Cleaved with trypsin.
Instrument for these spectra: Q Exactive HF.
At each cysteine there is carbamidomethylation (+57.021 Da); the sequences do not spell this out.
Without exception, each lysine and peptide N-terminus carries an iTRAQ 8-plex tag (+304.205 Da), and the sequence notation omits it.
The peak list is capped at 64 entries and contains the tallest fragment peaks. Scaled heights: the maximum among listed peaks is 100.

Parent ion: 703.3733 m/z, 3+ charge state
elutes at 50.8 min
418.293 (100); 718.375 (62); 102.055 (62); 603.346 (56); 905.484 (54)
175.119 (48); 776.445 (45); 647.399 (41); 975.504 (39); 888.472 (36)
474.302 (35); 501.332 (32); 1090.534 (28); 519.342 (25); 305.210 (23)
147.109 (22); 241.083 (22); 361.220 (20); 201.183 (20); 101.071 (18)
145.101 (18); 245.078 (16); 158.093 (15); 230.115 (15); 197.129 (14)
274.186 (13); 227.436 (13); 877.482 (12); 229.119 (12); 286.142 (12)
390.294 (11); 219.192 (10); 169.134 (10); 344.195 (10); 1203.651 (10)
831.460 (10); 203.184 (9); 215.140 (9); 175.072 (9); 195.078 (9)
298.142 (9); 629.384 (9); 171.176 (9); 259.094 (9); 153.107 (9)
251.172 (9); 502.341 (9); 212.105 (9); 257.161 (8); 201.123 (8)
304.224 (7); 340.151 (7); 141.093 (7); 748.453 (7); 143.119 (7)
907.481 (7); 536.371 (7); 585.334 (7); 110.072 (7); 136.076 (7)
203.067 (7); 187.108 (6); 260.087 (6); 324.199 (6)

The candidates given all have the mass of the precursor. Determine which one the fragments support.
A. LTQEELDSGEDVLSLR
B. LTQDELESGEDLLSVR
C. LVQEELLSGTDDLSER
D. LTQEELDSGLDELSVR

D, that is, LTQEELDSGLDELSVR.

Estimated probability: 99%
Assigned peaks: 101.071: imm(Q), 102.055: imm(E), 158.093: y1-NH3, 175.072: int DS-CO, 175.119: y1, 187.108: int SV, 201.123: int LS, 203.067: int DS, 229.119: int LD, 230.115: int TQ, 245.078: int DE, 257.161: y2-NH3, 260.087: int DSG, 274.186: y2, 305.210: tag ion, 344.195: y3-NH3, 361.220: y3, 390.294: a1, 418.293: b1, 474.302: y4, 501.332: b2-H2O, 519.342: b2, 585.334: y5-H2O, 603.346: y5, 629.384: b3-H2O, 647.399: b3, 718.375: y6, 748.453: a4, 776.445: b4, 831.460: y7, 888.472: y8, 905.484: b5, 975.504: y9, 1090.534: y10